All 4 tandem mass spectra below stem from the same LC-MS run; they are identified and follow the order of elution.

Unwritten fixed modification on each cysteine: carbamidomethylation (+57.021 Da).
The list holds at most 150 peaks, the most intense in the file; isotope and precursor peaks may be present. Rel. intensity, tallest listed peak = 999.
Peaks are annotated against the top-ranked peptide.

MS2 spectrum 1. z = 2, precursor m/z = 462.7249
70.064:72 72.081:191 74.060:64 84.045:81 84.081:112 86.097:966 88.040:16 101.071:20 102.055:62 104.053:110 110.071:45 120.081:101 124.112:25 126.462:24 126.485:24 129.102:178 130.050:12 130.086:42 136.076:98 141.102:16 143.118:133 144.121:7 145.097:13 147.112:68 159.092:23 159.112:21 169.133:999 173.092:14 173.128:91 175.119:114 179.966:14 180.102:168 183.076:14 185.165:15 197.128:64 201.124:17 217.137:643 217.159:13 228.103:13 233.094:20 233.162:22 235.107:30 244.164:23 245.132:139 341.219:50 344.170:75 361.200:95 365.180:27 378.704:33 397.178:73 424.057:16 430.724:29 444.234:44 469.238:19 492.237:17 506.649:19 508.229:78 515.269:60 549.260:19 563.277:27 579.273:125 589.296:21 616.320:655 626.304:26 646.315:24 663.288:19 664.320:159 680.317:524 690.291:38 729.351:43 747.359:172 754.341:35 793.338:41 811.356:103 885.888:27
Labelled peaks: imm(L/I) = 86.097; y5-CH4SO = 616.320; a2 = 217.137; y5 = 680.317; y6-CH4SO = 747.359; b2 = 245.132; y4 = 579.273; y1 = 175.119; imm(M) = 104.053; y6 = 811.356; y2 = 361.200; y3 = 508.229; y2-NH3 = 344.170; y6-H2O^2 = 397.178; imm(T) = 74.060; y4-CH4SO = 515.269; y3-CH4SO = 444.234; y6-H2O = 793.338; precursor-CH4SO^2 = 430.724; imm(W) = 159.092; int MT = 233.094; y5-NH3 = 663.288; int TA = 173.092; int TA-CO = 145.097
Call: LMTAM[Oxidation]WR, confident, 99%
Source protein: NmrA-like domain-containing protein (SMACR_05656, A0A8S8ZG92)

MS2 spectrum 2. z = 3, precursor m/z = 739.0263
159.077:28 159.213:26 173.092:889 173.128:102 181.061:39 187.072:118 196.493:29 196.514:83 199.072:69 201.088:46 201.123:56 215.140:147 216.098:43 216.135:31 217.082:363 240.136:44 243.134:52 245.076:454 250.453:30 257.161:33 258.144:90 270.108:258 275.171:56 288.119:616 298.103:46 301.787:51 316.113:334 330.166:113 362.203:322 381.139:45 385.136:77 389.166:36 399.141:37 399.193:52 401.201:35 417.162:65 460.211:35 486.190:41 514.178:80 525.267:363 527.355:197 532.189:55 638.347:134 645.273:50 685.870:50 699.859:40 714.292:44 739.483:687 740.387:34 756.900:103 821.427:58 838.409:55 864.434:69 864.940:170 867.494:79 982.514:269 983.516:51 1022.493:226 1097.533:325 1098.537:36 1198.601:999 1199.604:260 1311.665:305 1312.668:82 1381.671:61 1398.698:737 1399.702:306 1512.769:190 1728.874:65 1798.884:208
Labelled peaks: y10 = 1198.601; b2 = 173.092; y12 = 1398.698; b3 = 288.119; int DE = 245.076; int SE = 217.082; y4 = 525.267; int ADE = 316.113; y9 = 1097.533; y3 = 362.203; y12 iso1 = 1399.702; y11 = 1311.665; y8 = 982.514; y10 iso1 = 1199.604; b3-H2O = 270.108; y16 = 1798.884; int IT = 215.140; y5 = 638.347; int AD = 187.072; int SEL = 330.166; int LS-CO = 173.128; y2-NH3 = 258.144; y11 iso1 = 1312.668; y7 = 867.494; int SE-H2O = 199.072; y15^2 = 864.434; b4 = 417.162; y12-NH3 = 1381.671; y2 = 275.171; int LS = 201.123; int EL = 243.134; y8 iso1 = 983.516; int ADE-H2O = 298.103; int EA = 201.088; int SQ = 216.098; y12^2 = 699.859; y9 iso1 = 1098.537; a4 = 389.166; int ASEL = 401.201; y2-H2O = 257.161; int AS = 159.077
Call: TADEASELSITDDKTIYSQK, confident, 99%
Source protein: SAC domain-containing protein (SMACR_03774, A0A8S8ZGV2)

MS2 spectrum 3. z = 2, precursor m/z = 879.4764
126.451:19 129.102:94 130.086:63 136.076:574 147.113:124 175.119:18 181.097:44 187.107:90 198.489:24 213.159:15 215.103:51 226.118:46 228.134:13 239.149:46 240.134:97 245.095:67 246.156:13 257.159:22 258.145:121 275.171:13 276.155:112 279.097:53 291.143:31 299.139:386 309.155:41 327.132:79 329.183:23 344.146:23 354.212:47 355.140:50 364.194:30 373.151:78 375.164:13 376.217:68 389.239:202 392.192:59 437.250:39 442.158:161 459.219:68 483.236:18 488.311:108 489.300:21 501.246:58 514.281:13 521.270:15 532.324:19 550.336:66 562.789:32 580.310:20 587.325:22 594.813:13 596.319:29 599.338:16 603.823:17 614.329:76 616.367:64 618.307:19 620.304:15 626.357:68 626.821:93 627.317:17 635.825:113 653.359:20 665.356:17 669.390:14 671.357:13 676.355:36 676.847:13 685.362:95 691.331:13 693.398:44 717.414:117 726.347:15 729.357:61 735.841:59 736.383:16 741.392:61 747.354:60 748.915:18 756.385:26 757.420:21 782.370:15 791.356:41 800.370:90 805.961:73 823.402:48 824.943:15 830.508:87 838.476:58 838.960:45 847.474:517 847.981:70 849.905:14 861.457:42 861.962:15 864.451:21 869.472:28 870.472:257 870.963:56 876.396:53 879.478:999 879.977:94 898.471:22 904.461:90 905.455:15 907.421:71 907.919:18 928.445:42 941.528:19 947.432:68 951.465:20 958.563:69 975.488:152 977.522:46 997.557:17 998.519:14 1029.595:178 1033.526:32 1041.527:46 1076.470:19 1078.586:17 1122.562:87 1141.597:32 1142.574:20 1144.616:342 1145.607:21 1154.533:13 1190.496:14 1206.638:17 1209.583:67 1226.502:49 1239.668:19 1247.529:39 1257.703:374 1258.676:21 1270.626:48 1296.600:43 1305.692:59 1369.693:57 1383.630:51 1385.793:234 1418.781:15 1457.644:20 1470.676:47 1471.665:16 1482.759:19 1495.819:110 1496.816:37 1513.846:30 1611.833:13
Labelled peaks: precursor^2 = 879.478; precursor-CH4SO^2 = 847.474; y11 = 1257.703; y10 = 1144.616; precursor-H2O^2 = 870.472; y12 = 1385.793; y3 = 389.239; y9 = 1029.595; y1 = 147.113; y2-H2O = 258.145; y6 = 717.414; b11^2 = 635.825; y2 = 276.155; y13-H2O = 1495.819; y4 = 488.311; b12^2 = 685.362; precursor^2 iso1 = 879.977; y1-H2O = 129.102; b11-H2O^2 = 626.821; y7 = 830.508; b3 = 373.151; b5 = 614.329; y14^2 = 805.961; precursor-CH4SO^2 iso1 = 847.981; y8 = 958.563; b2 = 245.095; b5-CH4SO = 550.336; y5 = 616.367; y1-NH3 = 130.086; b6 = 729.357; b7-NH3^2 = 392.192; b4 = 501.246; b12 = 1369.693; precursor-NH3^2 = 870.963; b3-H2O = 355.140; b11 = 1270.626; int PQK = 354.212; int PQ = 226.118; b9 = 1041.527; y12^2 = 693.398; b2-CH4SO = 181.097; b8 = 928.445; b3-CH4SO = 309.155; b4-CH4SO = 437.250; y13-H2O iso1 = 1496.816; b12-H2O^2 = 676.355; b10-H2O^2 = 562.789; y13 = 1513.846; b5-H2O = 596.319; int TQV = 329.183; int QK = 257.159; b8-CH4SO = 864.451; y13^2 = 757.420; int PQKLDA = 653.359; b10 = 1142.574; y8-NH3 = 941.528; y11-H2O = 1239.668; b4-H2O = 483.236; y13-NH3^2 = 748.915; b10-CH4SO = 1078.586; b6-CH4SO = 665.356; b11-H2O^2 iso1 = 627.317; b11-CH4SO = 1206.638; y5-NH3 = 599.338; b7-H2O = 782.370; b9^2 = 521.270; int VL = 213.159; b12-NH3^2 = 676.847; int QV = 228.134; b14 = 1611.833
Call: M[Oxidation]PQKLDAQLTQVLEK, confident, 99%
Source protein: Biotin carboxylase (SMACR_09567, A0A8S8ZG96)
Likely interfering peptide: AGYRLFDGACDYGNEAECGQGVAR (3+), giving y1 = 175.119; y2 = 246.156; y6 = 587.325; y7 = 747.354; b7 = 823.402; y8 = 876.396; y9 = 947.432; b9 = 951.465; y10 = 1076.470

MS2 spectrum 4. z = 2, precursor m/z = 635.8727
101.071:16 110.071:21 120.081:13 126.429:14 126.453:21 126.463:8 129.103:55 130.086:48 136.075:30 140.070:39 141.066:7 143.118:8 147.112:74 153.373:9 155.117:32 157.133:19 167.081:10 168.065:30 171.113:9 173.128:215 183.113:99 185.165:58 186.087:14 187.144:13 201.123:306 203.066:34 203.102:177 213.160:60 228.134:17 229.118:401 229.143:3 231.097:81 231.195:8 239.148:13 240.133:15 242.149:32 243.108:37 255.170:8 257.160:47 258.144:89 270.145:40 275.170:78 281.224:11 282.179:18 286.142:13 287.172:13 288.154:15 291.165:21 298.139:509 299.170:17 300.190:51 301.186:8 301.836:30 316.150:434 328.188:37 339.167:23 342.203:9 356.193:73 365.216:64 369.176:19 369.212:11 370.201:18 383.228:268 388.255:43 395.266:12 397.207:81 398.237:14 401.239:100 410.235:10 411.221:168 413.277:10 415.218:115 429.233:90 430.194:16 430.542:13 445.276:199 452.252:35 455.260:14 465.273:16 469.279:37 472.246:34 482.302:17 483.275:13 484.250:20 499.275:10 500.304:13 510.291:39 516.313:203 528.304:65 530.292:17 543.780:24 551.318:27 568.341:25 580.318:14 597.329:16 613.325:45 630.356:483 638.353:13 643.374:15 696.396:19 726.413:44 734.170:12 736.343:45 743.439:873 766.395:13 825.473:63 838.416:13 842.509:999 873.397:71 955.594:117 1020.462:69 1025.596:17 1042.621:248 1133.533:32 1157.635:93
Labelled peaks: y8 = 842.509; y7 = 743.439; b3-H2O = 298.139; y6 = 630.356; b3 = 316.150; b2 = 229.118; a2 = 201.123; y10 = 1042.621; y5 = 516.313; y4 = 445.276; b4-H2O = 411.221; y9 = 955.594; int DSIV = 415.218; a4 = 401.239; b4 = 429.233; y2-NH3 = 258.144; y2 = 275.170; y1 = 147.112; int LNAG = 356.193; b5 = 528.304; y8-NH3 = 825.473; int IV = 213.160; int IV-CO = 185.165; y1-H2O = 129.103; int SIV = 300.190; y1-NH3 = 130.086; y2-H2O = 257.160; y6-NH3 = 613.325; y7-NH3 = 726.413; y3 = 388.255; b5-H2O = 510.291; int NAG = 243.108; int DS = 203.066; int LQ = 242.149; int SIV-H2O = 282.179; int LNA = 299.170; int LN = 228.134; y10-NH3 = 1025.596; imm(Q) = 101.071; a3 = 288.154; int VLNA = 398.237; int NA = 186.087; a5 = 500.304; int SIVL = 413.277; int GL = 171.113; int GL-CO = 143.118
Call: LDSIVLNAGLQK, confident, 99%
Source protein: NAD(P)-binding protein (SMACR_09253, A0A8S8ZNH6)

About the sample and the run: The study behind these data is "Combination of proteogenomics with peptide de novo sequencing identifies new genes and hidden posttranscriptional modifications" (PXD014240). The biological material was derived from Sordaria macrospora. The proteins had been digested by trypsin.